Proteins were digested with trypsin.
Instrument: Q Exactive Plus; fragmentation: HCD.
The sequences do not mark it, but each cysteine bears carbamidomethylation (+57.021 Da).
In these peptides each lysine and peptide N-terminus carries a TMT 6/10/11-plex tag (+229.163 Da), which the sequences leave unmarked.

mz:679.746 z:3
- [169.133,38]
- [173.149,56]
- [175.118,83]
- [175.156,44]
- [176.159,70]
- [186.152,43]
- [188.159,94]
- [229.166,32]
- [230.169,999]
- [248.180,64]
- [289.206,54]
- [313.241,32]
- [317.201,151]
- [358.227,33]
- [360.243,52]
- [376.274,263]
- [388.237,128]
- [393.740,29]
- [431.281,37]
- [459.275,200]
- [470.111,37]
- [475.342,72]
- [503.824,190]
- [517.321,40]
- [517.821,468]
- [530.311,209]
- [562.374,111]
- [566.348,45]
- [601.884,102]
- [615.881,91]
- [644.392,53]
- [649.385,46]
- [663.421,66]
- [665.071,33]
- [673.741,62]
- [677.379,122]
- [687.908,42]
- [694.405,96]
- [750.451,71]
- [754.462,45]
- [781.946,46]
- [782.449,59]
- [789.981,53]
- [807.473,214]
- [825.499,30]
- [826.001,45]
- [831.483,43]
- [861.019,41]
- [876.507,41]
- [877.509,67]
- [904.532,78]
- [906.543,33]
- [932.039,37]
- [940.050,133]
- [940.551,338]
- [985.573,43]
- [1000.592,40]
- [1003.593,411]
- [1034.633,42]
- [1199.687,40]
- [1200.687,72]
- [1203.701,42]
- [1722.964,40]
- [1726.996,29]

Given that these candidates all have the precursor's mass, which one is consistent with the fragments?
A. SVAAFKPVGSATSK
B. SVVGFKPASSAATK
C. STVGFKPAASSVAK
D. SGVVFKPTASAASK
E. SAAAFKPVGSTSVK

Choose E, SAAAFKPVGSTSVK. Matched b and y fragment ions: 4 for A, 4 for B, 5 for C, 4 for D and 25 for E.

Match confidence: confident
Ion assignments: 230.169 -> intact tag | 289.206 -> a1 | 317.201 -> b1 | 360.243 -> a2 | 376.274 -> y1 | 388.237 -> b2 | 431.281 -> a3 | 459.275 -> b3 | 475.342 -> y2 | 517.821 -> b6²⁺ | 530.311 -> b4 | 562.374 -> y3 | 566.348 -> b7²⁺ | 615.881 -> b8²⁺ | 644.392 -> b9²⁺ | 649.385 -> a5 | 663.421 -> y4 | 673.741 -> precursor-H2O³⁺ | 677.379 -> b5 | 687.908 -> b10²⁺ | 750.451 -> y5 | 754.462 -> y10²⁺ | 781.946 -> b12²⁺ | 782.449 -> b12²⁺ isotope | 789.981 -> y11²⁺ | 807.473 -> y6 | 825.499 -> y12²⁺ | 826.001 -> y12²⁺ isotope | 831.483 -> b13²⁺ | 861.019 -> y13²⁺ | 906.543 -> y7 | 1003.593 -> y8 | 1034.633 -> b6